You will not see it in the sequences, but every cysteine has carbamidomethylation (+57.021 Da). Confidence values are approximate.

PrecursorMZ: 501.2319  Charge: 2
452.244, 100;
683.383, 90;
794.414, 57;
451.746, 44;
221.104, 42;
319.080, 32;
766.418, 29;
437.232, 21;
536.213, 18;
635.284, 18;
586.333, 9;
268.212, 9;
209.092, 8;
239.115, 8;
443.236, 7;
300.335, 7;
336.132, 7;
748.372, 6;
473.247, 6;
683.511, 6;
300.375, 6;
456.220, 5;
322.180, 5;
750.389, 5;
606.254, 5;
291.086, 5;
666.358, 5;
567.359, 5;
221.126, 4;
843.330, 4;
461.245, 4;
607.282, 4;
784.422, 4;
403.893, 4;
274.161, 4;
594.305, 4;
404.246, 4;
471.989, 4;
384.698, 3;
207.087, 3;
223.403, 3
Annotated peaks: 473.247 (y3 +YER(+6)), 586.333 (y4 +L), 683.383 (y5 +P), 319.080 (b2 +HT(ph)), 456.220 (y3-NH3), 666.358 (y5-NH3), 766.418 (y6-H3PO4), 221.104 (b2-H3PO4), 594.305 (b5-H3PO4), 291.086 (a2), 452.244 (precursor-H3PO4++)
Best candidate: HT(ph)PLYER(+6) (confidence 0.99)
Modified residues: phosphorylation on T2 and a heavy SILAC label on R7; Formula: C35[13C]6H63N12O15P; Precursor mass error: +1.8 ppm; Explained intensity: 53%; Measured neutral mass: 1000.449 Da; Residues the ladder does not order: H1-T2, Y5-R7

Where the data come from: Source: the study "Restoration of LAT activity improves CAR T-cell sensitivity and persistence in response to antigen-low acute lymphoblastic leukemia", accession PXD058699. The origin of the sample is Homo sapiens. Recorded for this sample: strain: Jurkat (CD22BBz CAR clone) co-incubated with NALM6; material: cells; time: 15 min co-incubation; extract: phosphopeptides (TiO2 and Fe-NTA enrichment); fraction: high pH fraction 6. Cleaved with trypsin. Acquired on Q Exactive HF-X with HCD.